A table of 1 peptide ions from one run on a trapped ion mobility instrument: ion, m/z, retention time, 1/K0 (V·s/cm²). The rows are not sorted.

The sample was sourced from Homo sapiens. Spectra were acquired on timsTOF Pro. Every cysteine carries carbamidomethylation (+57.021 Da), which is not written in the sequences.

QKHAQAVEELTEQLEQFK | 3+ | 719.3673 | 63.3 min | 0.886